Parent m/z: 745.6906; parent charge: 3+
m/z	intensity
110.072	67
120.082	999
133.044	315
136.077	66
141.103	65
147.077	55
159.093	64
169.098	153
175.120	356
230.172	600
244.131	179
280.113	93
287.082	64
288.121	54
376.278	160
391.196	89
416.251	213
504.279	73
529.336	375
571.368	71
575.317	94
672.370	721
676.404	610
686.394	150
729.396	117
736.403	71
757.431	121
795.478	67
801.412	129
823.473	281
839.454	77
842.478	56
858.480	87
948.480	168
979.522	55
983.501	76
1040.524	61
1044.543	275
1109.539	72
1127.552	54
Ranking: {"(tmt)-WLFFC(cam)GSC(cam)FEPALTDR": 0.99}
Mods: a TMT 6/10/11-plex tag on the N-terminus, carbamidomethylation on C5 and carbamidomethylation on C8
Elemental formula: C100[13C]4H148N23[15N]O27S2
Precursor error: +0.4 ppm
Intensity explained: 78%
Bonds covered: 14 of 15
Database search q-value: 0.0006
Measured neutral mass: 2234.050 Da
Stretches of unproven order: T14-D15
Explained peaks: 175.120 (y1 +R) | 391.196 (y3 +TD) | 504.279 (y4 +L) | 575.317 (y5 +A) | 672.370 (y6 +P) | 801.412 (y7 +E) | 948.480 (y8 +F) | 416.251 (b1 +(tmt)-W) | 529.336 (b2 +L) | 676.404 (b3 +F) | 823.473 (b4 +F) | 983.501 (b5 +C(cam)) | 1040.524 (b6 +G) | 1127.552 (b7 +S) | 244.131 (y4-NH3++) | 1109.539 (b7-H2O) | 795.478 (a4) | 141.103 (int. PA-CO) | 169.098 (int. PA) | 120.082 (imm. F) | 133.044 (imm. C(cam)) | 159.093 (imm. W) | 230.172 (cleaved tag)

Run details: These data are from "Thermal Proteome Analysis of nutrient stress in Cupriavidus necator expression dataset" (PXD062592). Sample origin: Cupriavidus necator H16. The enzyme used for digestion was trypsin. MS instrument: Q Exactive. Note that fragments of known charge are reported as if singly charged.